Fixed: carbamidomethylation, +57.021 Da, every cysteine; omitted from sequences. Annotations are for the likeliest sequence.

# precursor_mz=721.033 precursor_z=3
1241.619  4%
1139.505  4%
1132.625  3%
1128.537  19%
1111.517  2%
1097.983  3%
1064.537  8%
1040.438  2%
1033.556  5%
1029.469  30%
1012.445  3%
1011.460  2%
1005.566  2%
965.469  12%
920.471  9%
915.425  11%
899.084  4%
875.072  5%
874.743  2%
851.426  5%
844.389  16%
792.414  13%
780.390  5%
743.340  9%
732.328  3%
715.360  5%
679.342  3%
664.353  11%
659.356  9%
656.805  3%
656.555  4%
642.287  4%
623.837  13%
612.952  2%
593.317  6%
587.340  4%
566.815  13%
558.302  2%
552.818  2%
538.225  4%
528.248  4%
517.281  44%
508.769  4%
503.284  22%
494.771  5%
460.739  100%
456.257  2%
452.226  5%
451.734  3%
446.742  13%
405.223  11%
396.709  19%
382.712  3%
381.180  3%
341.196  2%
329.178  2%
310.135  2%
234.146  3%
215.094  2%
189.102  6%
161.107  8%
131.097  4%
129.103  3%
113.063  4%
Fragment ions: y2+ (234.146) | y3+ (381.180) | y4+ (528.248) | y5+ (642.287) | y6+ (743.340) | y7+ (844.389) | y8+ (915.425) | y9+ (1029.469) | y10+ (1128.537) | y11+ (1241.619) | b4+ (456.257) | b5+ (593.317) | b6+ (664.353) | b7+ (792.414) | b7++ (396.709) | b8+ (920.471) | b8++ (460.739) | b9+ (1033.556) | b9++ (517.281) | b10+ (1132.625) | b10++ (566.815) | b11++ (623.837) | b12++ (659.356) | y1-H2O+ (129.103) | y6-CH4SO+ (679.342) | y7-CH4SO+ (780.390) | y8-CH4SO+ (851.426) | y9-CH4SO+ (965.469) | y9-H2O+ (1011.460) | y9-NH3+ (1012.445) | y10-CH4SO+ (1064.537) | y10-NH3+ (1111.517) | b8-H2O++ (451.734) | b8-NH3++ (452.226) | b9-NH3++ (508.769) | b10-NH3++ (558.302) | a9+ (1005.566) | p-NH3+++ (715.360)
Candidate sequences:
1. ALRDHAQQIVNATTNFM[+15.9949]SK [confident]
Modified residues: oxidation on M17; Matched intensity: 77%; Bond coverage: 14 of 18; Observed mass: 2160.077 Da

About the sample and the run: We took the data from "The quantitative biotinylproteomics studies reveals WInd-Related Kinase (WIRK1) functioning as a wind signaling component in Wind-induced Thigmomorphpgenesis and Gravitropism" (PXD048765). Taxon: Arabidopsis thaliana. Experimental condition: material: aerial parts; treatment: wind 4 m/s for 5 min; genotype: MKK1-TurboID transgenic. These spectra were measured on Orbitrap Fusion Lumos.